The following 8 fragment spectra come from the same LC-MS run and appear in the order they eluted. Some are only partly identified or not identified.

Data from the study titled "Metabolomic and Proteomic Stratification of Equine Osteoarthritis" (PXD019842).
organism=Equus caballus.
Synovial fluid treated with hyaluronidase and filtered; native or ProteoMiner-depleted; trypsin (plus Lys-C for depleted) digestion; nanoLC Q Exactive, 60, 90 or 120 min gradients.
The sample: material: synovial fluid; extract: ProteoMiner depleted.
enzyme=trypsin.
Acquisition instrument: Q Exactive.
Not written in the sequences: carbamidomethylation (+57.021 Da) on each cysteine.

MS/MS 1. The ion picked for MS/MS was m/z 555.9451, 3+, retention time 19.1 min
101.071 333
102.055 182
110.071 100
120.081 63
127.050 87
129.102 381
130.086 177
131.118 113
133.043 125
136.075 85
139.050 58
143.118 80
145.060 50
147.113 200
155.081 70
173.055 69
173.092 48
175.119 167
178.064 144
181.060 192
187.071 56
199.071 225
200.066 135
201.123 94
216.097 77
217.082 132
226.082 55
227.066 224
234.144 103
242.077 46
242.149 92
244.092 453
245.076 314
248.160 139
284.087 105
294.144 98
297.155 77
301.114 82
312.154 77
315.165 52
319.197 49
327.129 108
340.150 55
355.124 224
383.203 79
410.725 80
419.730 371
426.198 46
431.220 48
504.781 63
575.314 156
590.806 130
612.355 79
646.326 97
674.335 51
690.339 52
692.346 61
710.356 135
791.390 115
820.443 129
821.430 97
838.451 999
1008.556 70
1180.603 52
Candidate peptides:
1) EDLQGDAVPERHATK, 0.99
Explained intensity: 63%
Bond coverage: 8 of 14
Residues the ladder does not order: E1-D2, L3-Q4, G5-D6, A7-V8, P9-E10, R11-H12
Peaks accounted for: {"147.113": "y1", "248.160": "y2", "319.197": "y3", "612.355": "y5", "838.451": "y7", "419.730": "y7²⁺", "1008.556": "y9", "504.781": "y9²⁺", "1180.603": "y11", "590.806": "y11²⁺", "245.076": "b2", "129.102": "y1-H2O", "130.086": "y1-NH3", "820.443": "y7-H2O", "821.430": "y7-NH3", "410.725": "y7-H2O²⁺", "646.326": "y12-NH3²⁺", "227.066": "b2-H2O", "340.150": "b3-H2O", "102.055": "a1", "217.082": "a2", "145.060": "GD-CO internal", "155.081": "AT-H2O internal", "173.055": "GD internal", "173.092": "AT internal", "187.071": "DA internal", "242.149": "LQ internal", "244.092": "GDA internal", "301.114": "QGD internal", "383.203": "PER internal", "692.346": "PERHAT internal", "101.071": "imm. Q", "110.071": "imm. H"}

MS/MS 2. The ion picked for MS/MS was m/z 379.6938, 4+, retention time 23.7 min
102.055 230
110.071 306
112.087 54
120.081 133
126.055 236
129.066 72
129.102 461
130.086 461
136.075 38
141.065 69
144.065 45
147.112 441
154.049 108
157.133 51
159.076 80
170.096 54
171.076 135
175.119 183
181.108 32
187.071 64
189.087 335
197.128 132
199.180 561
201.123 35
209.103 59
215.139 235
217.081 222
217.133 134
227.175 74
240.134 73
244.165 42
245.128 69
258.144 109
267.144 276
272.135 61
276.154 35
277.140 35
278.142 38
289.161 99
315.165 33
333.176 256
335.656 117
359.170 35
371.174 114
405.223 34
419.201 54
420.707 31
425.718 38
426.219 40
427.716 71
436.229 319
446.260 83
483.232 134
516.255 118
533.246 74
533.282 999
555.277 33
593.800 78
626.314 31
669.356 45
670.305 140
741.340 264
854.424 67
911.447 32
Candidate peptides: no peptide assigned

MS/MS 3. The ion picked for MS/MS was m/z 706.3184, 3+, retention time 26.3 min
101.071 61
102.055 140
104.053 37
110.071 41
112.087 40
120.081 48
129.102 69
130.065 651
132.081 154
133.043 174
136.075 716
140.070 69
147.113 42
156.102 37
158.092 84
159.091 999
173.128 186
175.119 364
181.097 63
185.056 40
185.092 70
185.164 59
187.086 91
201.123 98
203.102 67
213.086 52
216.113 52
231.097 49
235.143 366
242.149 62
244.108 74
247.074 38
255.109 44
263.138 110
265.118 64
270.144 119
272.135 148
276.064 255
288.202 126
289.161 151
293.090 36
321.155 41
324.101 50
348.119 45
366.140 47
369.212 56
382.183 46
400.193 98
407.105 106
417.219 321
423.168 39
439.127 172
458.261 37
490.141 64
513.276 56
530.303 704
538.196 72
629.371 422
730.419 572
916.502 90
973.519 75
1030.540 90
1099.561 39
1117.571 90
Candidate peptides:
1) VYCDMTTESGGWTVIQNR, 0.99
Explained intensity: 78%
Bond coverage: 13 of 17
Residues the ladder does not order: V1-Y2, M5-E8
Peaks accounted for: {"175.119": "y1", "289.161": "y2", "417.219": "y3", "530.303": "y4", "629.371": "y5", "730.419": "y6", "916.502": "y7", "973.519": "y8", "1030.540": "y9", "1117.571": "y10", "263.138": "b2", "423.168": "b3", "538.196": "b4", "158.092": "y1-NH3", "272.135": "y2-NH3", "400.193": "y3-NH3", "513.276": "y4-NH3", "1099.561": "y10-H2O", "235.143": "a2", "173.128": "TV-CO internal", "185.092": "TT-H2O internal", "201.123": "TV internal", "203.102": "TT internal", "213.086": "TE-H2O internal", "216.113": "GW-CO internal", "231.097": "TE internal", "242.149": "IQ internal", "244.108": "GW internal", "247.074": "DM internal", "276.064": "CD internal", "324.101": "YC internal", "348.119": "DMT internal", "407.105": "CDM internal", "439.127": "YCD internal", "101.071": "imm. Q", "102.055": "imm. E", "104.053": "imm. M", "112.087": "imm. R-NH3", "133.043": "imm. C(cam)", "136.075": "imm. Y", "159.091": "imm. W"}

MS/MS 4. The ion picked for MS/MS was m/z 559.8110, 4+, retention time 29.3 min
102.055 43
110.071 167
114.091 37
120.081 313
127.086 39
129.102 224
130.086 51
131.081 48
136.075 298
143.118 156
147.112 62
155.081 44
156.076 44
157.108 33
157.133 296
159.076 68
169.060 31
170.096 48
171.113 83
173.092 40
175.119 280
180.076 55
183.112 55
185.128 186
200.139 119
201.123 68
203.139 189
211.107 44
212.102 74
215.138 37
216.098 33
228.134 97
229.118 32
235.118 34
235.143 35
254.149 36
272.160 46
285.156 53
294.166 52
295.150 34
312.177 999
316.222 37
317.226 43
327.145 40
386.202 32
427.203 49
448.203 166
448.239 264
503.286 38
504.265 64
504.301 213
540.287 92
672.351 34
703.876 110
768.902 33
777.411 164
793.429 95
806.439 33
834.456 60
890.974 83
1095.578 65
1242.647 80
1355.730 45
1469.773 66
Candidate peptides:
1) LATGINLFTNRLEGPVLDHR, 0.90
Explained intensity: 61%
Bond coverage: 9 of 19
Residues the ladder does not order: L1-A2, T3-I5, N6-L7, T9-E13, G14-V16
Peaks accounted for: {"175.119": "y1", "312.177": "y2", "427.203": "y3", "540.287": "y4", "793.429": "y7", "703.876": "y12²⁺", "777.411": "y13²⁺", "890.974": "y15²⁺", "185.128": "b2", "157.108": "y1-H2O", "294.166": "y2-H2O", "295.150": "y2-NH3", "768.902": "y13-NH3²⁺", "157.133": "a2", "127.086": "GP-CO internal", "131.081": "TG-CO internal", "143.118": "GI-CO internal", "155.081": "GP internal", "159.076": "TG internal", "171.113": "GI internal", "173.092": "AT internal", "200.139": "IN-CO internal", "201.123": "LD-CO internal", "216.098": "TN internal", "228.134": "IN internal", "229.118": "LD internal", "254.149": "GPV internal", "272.160": "TGI internal", "285.156": "GIN internal", "386.202": "TGIN internal", "102.055": "imm. E", "110.071": "imm. H", "120.081": "imm. F"}

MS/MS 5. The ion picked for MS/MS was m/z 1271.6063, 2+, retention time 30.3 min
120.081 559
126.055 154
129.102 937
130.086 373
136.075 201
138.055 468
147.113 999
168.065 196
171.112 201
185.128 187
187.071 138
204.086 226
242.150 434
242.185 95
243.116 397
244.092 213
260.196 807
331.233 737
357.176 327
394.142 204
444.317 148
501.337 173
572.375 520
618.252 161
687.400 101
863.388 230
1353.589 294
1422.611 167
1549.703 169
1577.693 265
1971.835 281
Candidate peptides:
1) ADIGCTPGSGRDYAGVFMDAGLALK, 0.90
Explained intensity: 77%
Bond coverage: 11 of 24
Residues the ladder does not order: A1-D2, I3-G4, C5-T6, P7-V16, F17-M18
Peaks accounted for: {"147.113": "y1", "260.196": "y2", "331.233": "y3", "444.317": "y4", "501.337": "y5", "572.375": "y6", "687.400": "y7", "187.071": "b2", "357.176": "b4", "618.252": "b6", "1577.693": "b16", "129.102": "y1-H2O", "130.086": "y1-NH3", "242.185": "y2-H2O", "1549.703": "a16", "171.112": "IG internal", "185.128": "LA internal", "242.150": "AGL internal", "244.092": "DAG internal", "394.142": "FMD internal", "120.081": "imm. F", "136.075": "imm. Y"}

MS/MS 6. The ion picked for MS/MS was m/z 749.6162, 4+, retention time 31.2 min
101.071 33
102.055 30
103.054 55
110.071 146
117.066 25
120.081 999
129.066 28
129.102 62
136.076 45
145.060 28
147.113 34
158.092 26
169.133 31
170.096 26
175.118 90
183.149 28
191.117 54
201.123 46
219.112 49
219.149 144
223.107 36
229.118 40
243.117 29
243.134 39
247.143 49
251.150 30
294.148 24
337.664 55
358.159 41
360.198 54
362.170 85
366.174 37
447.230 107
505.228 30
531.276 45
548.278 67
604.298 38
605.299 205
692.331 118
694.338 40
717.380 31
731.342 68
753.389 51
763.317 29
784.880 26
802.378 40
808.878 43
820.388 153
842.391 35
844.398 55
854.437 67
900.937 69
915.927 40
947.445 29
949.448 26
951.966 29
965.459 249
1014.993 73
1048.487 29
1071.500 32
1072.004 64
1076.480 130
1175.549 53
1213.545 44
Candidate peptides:
1) VFDLELHPACRYDALEVFAGSGTSGQR, 0.99
Explained intensity: 82%
Bond coverage: 17 of 26
Residues the ladder does not order: V1-F2, L4-E5, P8-D13, A19-G20, G25-Q26
Peaks accounted for: {"175.118": "y1", "360.198": "y3", "447.230": "y4", "548.278": "y5", "605.299": "y6", "692.331": "y7", "820.388": "y9", "1071.500": "y20²⁺", "247.143": "b2", "362.170": "b3", "604.298": "b5", "717.380": "b6", "854.437": "b7", "808.878": "b13²⁺", "844.398": "b14²⁺", "900.937": "b15²⁺", "965.459": "b16²⁺", "1014.993": "b17²⁺", "158.092": "y1-NH3", "294.148": "y6-H2O²⁺", "337.664": "y7-H2O²⁺", "731.342": "y8-H2O", "366.174": "y8-H2O²⁺", "802.378": "y9-H2O", "949.448": "y10-H2O", "219.149": "a2", "117.066": "GS-CO internal", "129.066": "AG internal", "145.060": "GS internal", "191.117": "FA-CO internal", "201.123": "DL-CO internal", "219.112": "FA internal", "229.118": "DL internal", "243.134": "LE internal", "251.150": "LH internal", "358.159": "DLE internal", "505.228": "FDLE internal", "763.317": "PACRYD internal", "101.071": "imm. Q", "102.055": "imm. E", "110.071": "imm. H", "120.081": "imm. F", "136.076": "imm. Y", "1072.004": "y20²⁺ M+1"}

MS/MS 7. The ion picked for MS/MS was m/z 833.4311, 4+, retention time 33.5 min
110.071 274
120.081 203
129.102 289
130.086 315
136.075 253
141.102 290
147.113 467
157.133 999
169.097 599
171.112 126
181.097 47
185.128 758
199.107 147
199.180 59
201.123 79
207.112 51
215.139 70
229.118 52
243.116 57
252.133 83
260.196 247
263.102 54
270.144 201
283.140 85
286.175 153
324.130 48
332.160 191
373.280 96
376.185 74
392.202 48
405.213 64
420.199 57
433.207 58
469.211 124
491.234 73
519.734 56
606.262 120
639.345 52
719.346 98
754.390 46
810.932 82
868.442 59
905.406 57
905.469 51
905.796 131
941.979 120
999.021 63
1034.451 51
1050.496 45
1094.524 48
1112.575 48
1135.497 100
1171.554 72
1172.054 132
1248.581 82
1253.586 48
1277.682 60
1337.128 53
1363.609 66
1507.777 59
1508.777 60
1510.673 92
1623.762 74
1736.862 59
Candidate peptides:
1) AITPAYPANHADIIFDITEGNLRDSFDIIK, 0.90
Explained intensity: 82%
Bond coverage: 12 of 29
Residues the ladder does not order: A1-I2, P4-Y6, P7-A11, D12-I14, T18-E19, G20-D27
Peaks accounted for: {"147.113": "y1", "260.196": "y2", "373.280": "y3", "1277.682": "y11", "639.345": "y11²⁺", "1507.777": "y13", "754.390": "y13²⁺", "810.932": "y14²⁺", "868.442": "y15²⁺", "941.979": "y16²⁺", "1112.575": "y19²⁺", "905.469": "y24³⁺", "185.128": "b2", "286.175": "b3", "129.102": "y1-H2O", "130.086": "y1-NH3", "157.133": "a2", "141.102": "PA-CO internal", "169.097": "PA internal", "171.112": "TP-CO internal", "181.097": "TP-H2O internal", "199.107": "TP internal", "201.123": "DI-CO internal", "215.139": "IT internal", "229.118": "DI internal", "252.133": "TPA-H2O internal", "263.102": "FD internal", "270.144": "TPA internal", "283.140": "PAN internal", "324.130": "HAD internal", "332.160": "PAY internal", "376.185": "IFD internal", "420.199": "PANH internal", "433.207": "TPAY internal", "491.234": "PANHA internal", "606.262": "PANHAD internal", "110.071": "imm. H", "120.081": "imm. F", "136.075": "imm. Y", "905.796": "y24³⁺ M+1", "1508.777": "y13 M+1"}

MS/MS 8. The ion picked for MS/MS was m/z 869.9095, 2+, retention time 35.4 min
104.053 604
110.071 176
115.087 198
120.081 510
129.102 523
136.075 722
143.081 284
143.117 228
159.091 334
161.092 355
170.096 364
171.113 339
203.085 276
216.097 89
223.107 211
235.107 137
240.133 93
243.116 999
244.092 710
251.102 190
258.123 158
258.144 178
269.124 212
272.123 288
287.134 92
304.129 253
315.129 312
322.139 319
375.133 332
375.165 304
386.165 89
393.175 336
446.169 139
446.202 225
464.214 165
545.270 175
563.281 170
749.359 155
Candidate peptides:
1) VASYAAWIDGVMAGDAAA, 0.90
Explained intensity: 56%
Bond coverage: 5 of 17
Residues the ladder does not order: V1-A2, Y4-A6, I8-A16
Peaks accounted for: {"161.092": "y2", "171.113": "b2", "258.144": "b3", "563.281": "b6", "749.359": "b7", "143.081": "y2-H2O", "386.165": "y5-H2O", "240.133": "b3-H2O", "545.270": "b6-H2O", "143.117": "a2", "244.092": "AGD internal", "272.123": "DGV internal", "304.129": "ASY-H2O internal", "315.129": "AGDA internal", "322.139": "ASY internal", "375.133": "MAGD internal", "393.175": "ASYA internal", "104.053": "imm. M", "136.075": "imm. Y", "159.091": "imm. W"}